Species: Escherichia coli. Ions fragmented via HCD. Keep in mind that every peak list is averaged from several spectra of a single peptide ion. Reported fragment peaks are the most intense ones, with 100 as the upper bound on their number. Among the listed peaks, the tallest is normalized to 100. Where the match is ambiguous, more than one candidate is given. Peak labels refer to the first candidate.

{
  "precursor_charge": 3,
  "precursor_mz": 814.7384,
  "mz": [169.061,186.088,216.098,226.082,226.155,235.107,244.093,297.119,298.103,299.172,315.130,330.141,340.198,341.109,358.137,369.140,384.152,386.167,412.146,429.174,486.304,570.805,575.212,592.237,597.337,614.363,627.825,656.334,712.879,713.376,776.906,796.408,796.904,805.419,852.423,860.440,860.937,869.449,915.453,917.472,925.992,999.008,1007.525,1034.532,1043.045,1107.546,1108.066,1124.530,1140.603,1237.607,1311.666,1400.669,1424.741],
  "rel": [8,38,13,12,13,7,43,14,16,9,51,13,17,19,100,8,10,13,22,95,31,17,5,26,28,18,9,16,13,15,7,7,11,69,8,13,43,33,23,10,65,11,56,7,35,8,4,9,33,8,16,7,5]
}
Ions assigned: b3 = 358.137, b4 = 429.174, y15 2+ = 805.419, y17 2+ = 925.992, y18 2+ = 1007.525, int(NEA) = 315.130, y16-NH3 2+ = 860.937, int(NE) = 244.093, int(QG) = 186.088, y19 2+ = 1043.045, y16 2+ = 869.449, y10 = 1140.603, y4 = 486.304, y5-NH3 = 597.337, b5 = 592.237, y8 = 915.453, b4-NH3 = 412.146, b3-NH3 = 341.109, y5 = 614.363, int(NPK) = 340.198, y10 2+ = 570.805, y12 = 1311.666, y12 2+ = 656.334, y13 2+ isotope = 713.376, int(NEA-H2O) = 297.119, y16-H2O 2+ = 860.440, y13 2+ = 712.879, int(PK) = 226.155, int(NE-CO) = 216.098, a3 = 330.141, int(NE-H2O) = 226.082, y15-NH3 2+ = 796.904, y18-NH3 2+ = 999.008, y17-NH3 2+ = 917.472, y5-NH3 2+ = 299.172, y11 2+ = 627.825, int(AY) = 235.107, y15-H2O 2+ = 796.408, y19-NH3 2+ = 1034.532, y14 2+ = 776.906, y13 = 1424.741, b5-NH3 = 575.212
Call: [+43.0058]-ANEAYLQGQLGNPKGEDQPNKK - very strong
Modifications: carbamylation on the N-terminus; Molecular formula: C103H164N32O37; Calculated monoisotopic mass: 2441.1935 Da; Share of listed intensity explained: 92%; From protein: Fructose-bisphosphate aldolase class 2 (fbaA, P0AB71); Location: 306-327; Order not shown by the fragments: A1-E3, P13-K14, G15-D17, P19-K22